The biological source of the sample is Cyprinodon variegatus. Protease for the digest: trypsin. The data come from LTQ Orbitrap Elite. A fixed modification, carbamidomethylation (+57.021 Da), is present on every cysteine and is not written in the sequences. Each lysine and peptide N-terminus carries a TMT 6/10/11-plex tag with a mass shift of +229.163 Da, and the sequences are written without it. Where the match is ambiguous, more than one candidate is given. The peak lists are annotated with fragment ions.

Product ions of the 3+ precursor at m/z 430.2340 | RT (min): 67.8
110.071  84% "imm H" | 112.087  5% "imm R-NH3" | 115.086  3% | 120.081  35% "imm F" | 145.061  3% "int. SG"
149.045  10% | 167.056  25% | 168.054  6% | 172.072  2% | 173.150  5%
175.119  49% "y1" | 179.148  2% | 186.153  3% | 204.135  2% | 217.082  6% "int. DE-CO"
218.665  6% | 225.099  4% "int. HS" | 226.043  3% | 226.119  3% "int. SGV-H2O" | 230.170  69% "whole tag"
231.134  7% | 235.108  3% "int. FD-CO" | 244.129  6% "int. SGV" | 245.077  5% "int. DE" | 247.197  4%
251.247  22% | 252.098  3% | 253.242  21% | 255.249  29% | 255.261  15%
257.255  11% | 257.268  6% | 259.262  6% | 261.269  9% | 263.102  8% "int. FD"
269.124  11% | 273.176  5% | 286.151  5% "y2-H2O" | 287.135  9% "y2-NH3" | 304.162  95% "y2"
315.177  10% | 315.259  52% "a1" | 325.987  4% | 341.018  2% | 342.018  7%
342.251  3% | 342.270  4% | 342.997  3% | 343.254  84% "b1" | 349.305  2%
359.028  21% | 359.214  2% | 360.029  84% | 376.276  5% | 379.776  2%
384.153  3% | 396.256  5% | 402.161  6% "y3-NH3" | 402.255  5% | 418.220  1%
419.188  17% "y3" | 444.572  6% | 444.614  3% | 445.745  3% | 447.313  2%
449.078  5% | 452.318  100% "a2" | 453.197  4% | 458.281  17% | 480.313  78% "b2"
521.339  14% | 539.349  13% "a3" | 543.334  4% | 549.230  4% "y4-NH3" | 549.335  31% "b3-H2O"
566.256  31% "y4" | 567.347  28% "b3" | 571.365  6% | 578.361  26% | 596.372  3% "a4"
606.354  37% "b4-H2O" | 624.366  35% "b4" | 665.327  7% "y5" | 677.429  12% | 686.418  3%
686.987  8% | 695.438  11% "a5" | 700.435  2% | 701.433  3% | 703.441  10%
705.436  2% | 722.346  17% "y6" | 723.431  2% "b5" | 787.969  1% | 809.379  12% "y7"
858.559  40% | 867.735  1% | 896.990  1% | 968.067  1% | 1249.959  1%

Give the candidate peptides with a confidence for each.
IHSGVFDER
Reliability: 99%

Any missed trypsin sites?
No, none.

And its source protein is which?
Creatine kinase U-type, mitochondrial (A0A3Q2DYS4), residues 148 to 156.